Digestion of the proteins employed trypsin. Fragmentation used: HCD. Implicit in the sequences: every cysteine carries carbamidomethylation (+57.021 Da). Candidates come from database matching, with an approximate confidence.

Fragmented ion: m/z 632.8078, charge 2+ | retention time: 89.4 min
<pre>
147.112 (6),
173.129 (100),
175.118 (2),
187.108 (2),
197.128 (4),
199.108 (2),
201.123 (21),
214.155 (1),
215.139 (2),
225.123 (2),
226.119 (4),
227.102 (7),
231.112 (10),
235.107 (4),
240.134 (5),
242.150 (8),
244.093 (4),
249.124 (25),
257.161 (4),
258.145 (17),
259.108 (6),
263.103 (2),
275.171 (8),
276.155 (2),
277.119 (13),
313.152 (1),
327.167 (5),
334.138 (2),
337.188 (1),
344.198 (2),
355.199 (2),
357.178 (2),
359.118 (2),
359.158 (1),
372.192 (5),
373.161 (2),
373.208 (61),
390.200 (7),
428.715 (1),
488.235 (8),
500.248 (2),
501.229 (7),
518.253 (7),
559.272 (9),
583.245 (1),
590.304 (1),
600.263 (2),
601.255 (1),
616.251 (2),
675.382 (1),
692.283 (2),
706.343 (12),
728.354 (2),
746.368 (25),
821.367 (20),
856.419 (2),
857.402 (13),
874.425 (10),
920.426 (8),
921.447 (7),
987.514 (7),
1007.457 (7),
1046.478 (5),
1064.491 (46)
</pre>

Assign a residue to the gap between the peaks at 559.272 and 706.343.
It works out to 147.071, which fits phenylalanine (F) (residue mass 147.068).

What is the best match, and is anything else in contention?
SIGSVDFADPEK, probability 0.99

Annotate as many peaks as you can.
173.129 = a(2), 373.208 = y(3), 1064.491 = y(10), 201.123 = b(2), 821.367 = y(7), 258.145 = b(3), 706.343 = b(7), 559.272 = b(6), 488.235 = y(4), 227.102 = int PE, 147.112 = y(1), 327.167 = b(4)-H2O, 1046.478 = y(10)-H2O, 240.134 = b(3)-H2O, 235.107 = int DF-CO, 263.103 = int DF, 276.155 = y(2), 355.199 = y(3)-H2O, 334.138 = int DFA, 199.108 = int PE-CO, 187.108 = int SV, 359.158 = int GSVD

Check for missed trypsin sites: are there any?
Missed sites: 0.

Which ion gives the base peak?
Ion a(2) is the peak at m/z 173.129: the first 2 residues (SI), charge 1+, minus CO.

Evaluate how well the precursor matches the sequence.
The m/z should be 632.8064 in theory, so the error is +2.2 ppm.

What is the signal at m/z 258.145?
mz=258.145; ion=b(3); description=the first 3 residues (SIG), charge 1+